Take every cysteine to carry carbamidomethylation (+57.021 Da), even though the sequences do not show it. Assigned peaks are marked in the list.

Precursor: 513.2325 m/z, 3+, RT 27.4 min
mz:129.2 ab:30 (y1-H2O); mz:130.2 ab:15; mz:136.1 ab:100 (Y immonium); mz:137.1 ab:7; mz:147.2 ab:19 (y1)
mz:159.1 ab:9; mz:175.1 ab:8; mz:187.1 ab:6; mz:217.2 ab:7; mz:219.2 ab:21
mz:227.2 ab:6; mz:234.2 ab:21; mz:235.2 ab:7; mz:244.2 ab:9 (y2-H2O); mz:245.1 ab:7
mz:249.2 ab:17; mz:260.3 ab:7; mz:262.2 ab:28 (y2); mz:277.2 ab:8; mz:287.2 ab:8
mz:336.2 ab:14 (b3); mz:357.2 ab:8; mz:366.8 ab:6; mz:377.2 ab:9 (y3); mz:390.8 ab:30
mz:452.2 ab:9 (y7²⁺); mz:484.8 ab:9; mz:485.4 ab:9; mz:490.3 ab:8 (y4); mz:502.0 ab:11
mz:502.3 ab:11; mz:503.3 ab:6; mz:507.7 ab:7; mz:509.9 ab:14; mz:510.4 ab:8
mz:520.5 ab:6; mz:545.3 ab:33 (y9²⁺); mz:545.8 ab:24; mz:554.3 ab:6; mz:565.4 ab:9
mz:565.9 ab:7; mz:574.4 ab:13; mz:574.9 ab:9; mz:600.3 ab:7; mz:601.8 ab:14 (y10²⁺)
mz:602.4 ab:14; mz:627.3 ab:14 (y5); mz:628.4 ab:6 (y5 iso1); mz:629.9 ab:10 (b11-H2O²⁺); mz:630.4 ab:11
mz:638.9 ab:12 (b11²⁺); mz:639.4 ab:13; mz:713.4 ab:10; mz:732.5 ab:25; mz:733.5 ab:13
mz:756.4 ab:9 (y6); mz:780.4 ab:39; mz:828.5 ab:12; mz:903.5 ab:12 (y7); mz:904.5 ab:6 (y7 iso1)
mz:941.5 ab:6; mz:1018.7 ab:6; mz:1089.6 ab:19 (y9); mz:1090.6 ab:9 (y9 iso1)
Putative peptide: DGYIGEFEHIDDK [99%]
Elemental formula: C68H96N16O25 | Monoisotopic mass: 1536.6733 Da | Precursor error: +1.6 ppm | Protein: Small ribosomal subunit protein uS8 (rps8, A9A5I0) | Precursor neutral mass: 1536.676 Da | Residues whose order the peaks leave open: D1-Y3, G5-E6

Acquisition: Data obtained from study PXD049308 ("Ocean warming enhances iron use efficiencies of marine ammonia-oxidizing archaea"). Organism of origin: Nitrosopumilus maritimus SCM1. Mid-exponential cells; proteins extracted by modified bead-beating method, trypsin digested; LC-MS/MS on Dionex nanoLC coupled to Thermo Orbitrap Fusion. The sample: strain: SCM1; material: whole cells; medium: trace metal clean medium with 1 mM ammonia. Digestion enzyme: trypsin. MS used: Orbitrap Fusion. Fragment masses are of low resolution, good to about 0.5 m/z.